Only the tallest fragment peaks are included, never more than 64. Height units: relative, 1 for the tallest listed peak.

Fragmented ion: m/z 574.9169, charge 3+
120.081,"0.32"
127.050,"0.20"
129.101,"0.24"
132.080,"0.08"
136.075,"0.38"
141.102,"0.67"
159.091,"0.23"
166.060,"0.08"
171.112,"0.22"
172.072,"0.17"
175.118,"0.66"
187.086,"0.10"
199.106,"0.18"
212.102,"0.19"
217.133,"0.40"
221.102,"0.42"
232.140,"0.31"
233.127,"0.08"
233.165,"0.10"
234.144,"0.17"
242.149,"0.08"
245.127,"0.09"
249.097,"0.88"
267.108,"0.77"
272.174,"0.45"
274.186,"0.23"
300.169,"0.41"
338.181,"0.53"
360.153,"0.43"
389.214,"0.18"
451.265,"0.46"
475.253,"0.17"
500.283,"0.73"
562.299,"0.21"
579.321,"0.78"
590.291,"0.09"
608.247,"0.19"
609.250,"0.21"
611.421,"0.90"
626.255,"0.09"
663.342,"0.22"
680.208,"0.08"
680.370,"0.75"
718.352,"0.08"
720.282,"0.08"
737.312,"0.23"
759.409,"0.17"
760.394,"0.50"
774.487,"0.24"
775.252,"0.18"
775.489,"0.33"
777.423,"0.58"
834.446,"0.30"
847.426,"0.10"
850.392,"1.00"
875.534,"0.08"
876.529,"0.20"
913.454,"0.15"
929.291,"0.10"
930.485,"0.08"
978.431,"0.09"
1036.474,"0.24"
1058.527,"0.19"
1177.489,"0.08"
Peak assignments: y1 = 175.118, y2 = 338.181, y3 = 451.265, y4 = 579.321, y5 = 680.370, y6 = 777.423, y6++ = 389.214, y7 = 834.446, b2 = 267.108, b5 = 626.255, b6 = 775.252, y4-NH3 = 562.299, y5-NH3 = 663.342, y6-H2O = 759.409, y6-NH3 = 760.394, b2-H2O = 249.097, b5-H2O = 608.247, b8-NH3 = 929.291, int. PT-CO = 171.112, int. NG = 172.072, int. PT = 199.106, int. PF-CO = 217.133, int. QI = 242.149, int. PF = 245.127, int. PFD = 360.153, imm. F = 120.081, imm. Y = 136.075
Top candidate: EHPFDC(+45.99)NGPTQIYR
Posterior probability: 0.99
Lower-ranked matches: nothing close
Error: -0.1 ppm
Share of listed intensity explained: 51%
Cleavages seen: 10 of 13
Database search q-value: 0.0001
From protein: Low specificity L-threonine aldolase (GLY1, P37303)
Taxon: Saccharomyces cerevisiae

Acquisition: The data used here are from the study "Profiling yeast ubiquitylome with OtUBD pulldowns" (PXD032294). The sample was sourced from Saccharomyces cerevisiae. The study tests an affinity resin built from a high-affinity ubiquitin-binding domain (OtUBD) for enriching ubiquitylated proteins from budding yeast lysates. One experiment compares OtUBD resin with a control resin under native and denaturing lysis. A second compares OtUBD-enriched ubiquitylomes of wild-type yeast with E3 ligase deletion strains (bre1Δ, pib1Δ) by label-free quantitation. Yeast grown in YPD to mid-log phase and lysed by cryogrinding with NEM. Lysate was native or urea-denatured, then pulled down with OtUBD or control resin and eluted with glycine pH 2.5. Proteins were MMTS-alkylated, trypsin-digested and analysed by LC-MS/MS on a Q Exactive. Sample conditions: material: whole cell lysate, affinity pulldown eluate; medium: YPD; time: mid-exponential phase. Proteolytic enzyme: trypsin. Spectrometer: Q Exactive.